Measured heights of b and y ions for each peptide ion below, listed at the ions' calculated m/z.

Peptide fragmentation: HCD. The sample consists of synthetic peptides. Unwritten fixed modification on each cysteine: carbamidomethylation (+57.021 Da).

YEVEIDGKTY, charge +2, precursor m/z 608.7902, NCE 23
182.08 122 y1
283.13 120 y2
293.11 999 b2
348.68 5 y6^2
392.18 238 b3
411.22 22 y3
462.74 131 y8^2
468.25 127 y4
518.25 53 b9^2
521.22 214 b4
527.26 18 y9^2
583.27 313 y5
634.31 95 b5
696.36 358 y6
749.34 53 b6
806.36 10 b7
825.40 502 y7
924.47 852 y8
934.45 77 b8
1035.50 137 b9
1053.51 96 y9

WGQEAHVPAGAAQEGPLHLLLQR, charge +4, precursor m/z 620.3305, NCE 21
175.12 11 y1
244.11 55 b2
303.18 9 y2
355.16 116 b6^2
372.17 21 b3
390.25 10 y6^2
404.69 317 b7^2
416.26 13 y3
435.25 32 y11^3
458.93 46 y12^3
488.74 44 b9^2
495.32 19 y8^2
501.21 22 b4
501.62 25 y14^3
517.25 15 b10^2
523.83 189 y9^2
529.35 17 y4
552.76 41 b11^2
557.65 999 y16^3
590.67 60 y17^3
612.96 16 b18^3
636.36 19 y18^3
642.43 15 y5
652.38 98 y11^2
660.04 74 y19^3
687.90 97 y12^2
703.05 51 y20^3
709.31 79 b6
716.83 27 b14^2
745.74 105 y21^3
751.93 89 y14^2
764.75 267 y22^3
787.44 48 y15^2
808.37 223 b7
835.97 541 y16^2

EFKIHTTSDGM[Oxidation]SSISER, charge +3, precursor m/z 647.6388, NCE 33
175.12 190 y1
252.64 10 y4^2
277.12 17 b2
304.16 45 y2
391.19 502 y3
405.21 17 b3
413.19 20 y7^2
504.28 438 y4
518.30 41 b4
530.26 18 b9^2
542.73 15 y10^2
558.77 40 b10^2
591.31 622 y5
632.29 12 b11^2
655.36 92 b5
678.34 999 y6
712.31 50 y13^2
756.40 37 b6
768.85 19 y14^2
832.90 77 y15^2
857.45 18 b7
882.40 177 y8
997.43 101 y9
1059.51 14 b9
1084.46 132 y10
1116.53 35 b10
1185.51 37 y11
1286.55 13 y12

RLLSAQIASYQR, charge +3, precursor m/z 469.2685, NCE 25
175.12 36 y1
233.62 16 y3^2
235.66 3 b4^2
270.19 9 b2
271.18 35 b5^2
277.14 26 y4^2
303.18 54 y2
312.66 50 y5^2
335.21 142 b6^2
369.20 23 y6^2
383.28 55 b3
391.75 84 b7^2
427.27 26 b8^2
433.23 3 y7^2
466.24 177 y3
470.31 124 b4
470.78 8 b9^2
541.35 366 b5
553.27 760 y4
624.31 912 y5
669.40 999 b6
737.39 283 y6
782.49 152 b7
853.53 19 b8
865.45 10 y7
940.56 5 b9

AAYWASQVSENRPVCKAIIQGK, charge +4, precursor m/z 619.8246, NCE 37
143.08 204 b2
147.11 266 y1
204.13 265 y2
306.14 151 b3
332.19 398 y3
445.28 395 y4
492.22 86 b4
558.36 143 y5
629.40 138 y6
662.36 69 y18^3
692.40 152 y12^2
756.92 166 y13^2
800.44 999 y14^2
849.97 631 y15^2
914.00 111 y16^2
957.51 292 y17^2
993.03 250 y18^2

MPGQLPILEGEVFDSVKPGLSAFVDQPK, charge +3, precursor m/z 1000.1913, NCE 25
147.11 12 y1
229.10 42 b2
244.17 174 y2
286.12 23 b3
372.22 132 y3
414.18 249 b4
487.25 31 y4
527.26 704 b5
579.81 42 y11^2
586.32 12 y5
624.32 18 b6
643.86 130 y12^2
693.39 11 y13^2
733.39 24 y6
736.91 85 y14^2
737.40 111 b7
794.42 16 y15^2
804.43 18 y7
850.49 57 b8
867.96 15 y16^2
891.46 28 y8
917.49 34 y17^2
969.51 27 b18^2
979.53 67 b9
1010.52 98 y19^2
1061.56 18 y10
1075.04 84 y20^2
1131.59 57 y21^2
1158.62 446 y11
1165.59 61 b11
1188.13 21 y22^2
1236.65 999 y23^2
1256.66 18 b24^2
1264.66 63 b12
1286.71 71 y12
1293.20 152 y24^2
1314.17 61 b25^2
1357.23 19 y25^2
1378.20 40 b26^2
1385.74 78 y26^2
1385.78 78 y13
1472.81 21 y14
1526.76 26 b14
1712.86 33 b16

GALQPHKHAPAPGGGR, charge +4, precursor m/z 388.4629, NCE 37
129.07 172 b2
175.12 138 y1
222.12 378 y5^2
242.15 237 b3
289.16 214 y3
346.18 999 y4
443.24 802 y5
514.27 83 y6
611.33 340 y7
682.36 174 y8
819.42 153 y9

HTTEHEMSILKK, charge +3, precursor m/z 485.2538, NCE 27
147.11 607 y1
239.11 150 b2
275.21 177 y2
294.71 11 y5^2
303.64 657 b5^2
340.16 13 b3
360.23 55 y6^2
368.16 999 b6^2
388.29 108 y3
424.75 109 y7^2
433.68 258 b7^2
469.20 332 b4
477.19 576 b8^2
493.28 181 y8^2
501.38 74 y4
533.73 216 b9^2
557.80 32 y9^2
588.41 355 y5
590.28 181 b10^2
606.26 194 b5
608.32 195 y10^2
654.32 221 b11^2
658.85 514 y11^2
719.45 457 y6
735.31 64 b6
848.49 256 y7
866.35 36 b7
953.38 57 b8
985.55 13 y8
1066.46 81 b9
1179.55 120 b10

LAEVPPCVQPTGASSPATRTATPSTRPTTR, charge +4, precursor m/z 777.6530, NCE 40
175.12 196 y1
185.13 999 b2
276.17 13 y2
314.17 792 b3
363.20 41 y10^3
413.24 44 b4
458.25 27 y8^2
474.27 150 y4
538.63 13 y15^3
544.30 13 y10^2
594.82 34 y11^2
596.65 24 y17^3
639.34 59 y19^3
673.02 70 y20^3
705.37 612 y21^3
748.06 41 y22^3
781.08 25 y23^3
807.44 38 y15^2
834.42 66 y24^3
866.77 111 y25^3
894.47 52 y17^2
899.12 125 y26^3
915.50 17 y8
958.50 73 y19^2
978.50 28 b29^3
1009.02 45 y20^2
1057.55 206 y21^2
1091.56 50 b10
1121.58 29 y22^2
1171.11 25 y23^2

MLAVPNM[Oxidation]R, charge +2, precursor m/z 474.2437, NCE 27
175.12 19 y1
245.13 472 b2
267.13 96 y4^2
316.17 661 b3
316.66 31 y5^2
352.18 4 y6^2
408.72 6 y7^2
415.24 54 b4
436.20 15 y3
533.25 999 y4
632.32 217 y5
703.36 786 y6
816.44 97 y7

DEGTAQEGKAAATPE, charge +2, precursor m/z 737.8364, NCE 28
148.06 24 y1
245.11 999 y2
346.16 94 y3
403.15 37 b4
602.24 28 b6
615.78 49 b13^2
615.80 49 y13^2
744.39 35 y8
873.43 34 y9
1001.49 30 y10
1072.53 33 y11
1129.51 48 b12
1230.56 236 b13

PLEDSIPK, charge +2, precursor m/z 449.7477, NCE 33
147.11 143 y1
211.14 201 b2
244.17 999 y2
340.19 106 b3
357.25 23 y3
444.28 56 y4
455.21 120 b4
542.25 125 b5
559.31 72 y5
655.33 34 b6
688.35 292 y6
801.44 217 y7

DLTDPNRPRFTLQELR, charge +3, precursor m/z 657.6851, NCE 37
175.12 655 y1
229.12 387 b2
288.20 999 y2
330.17 58 b3
417.25 44 y3
445.19 29 b4
533.28 51 b9^2
545.30 83 y4
580.33 251 y9^2
759.44 65 y6
763.93 254 y12^2
777.90 81 b13^2
812.39 38 b7
821.44 23 y13^2
842.43 309 b14^2
871.97 66 y14^2
898.97 30 b15^2
906.50 99 y7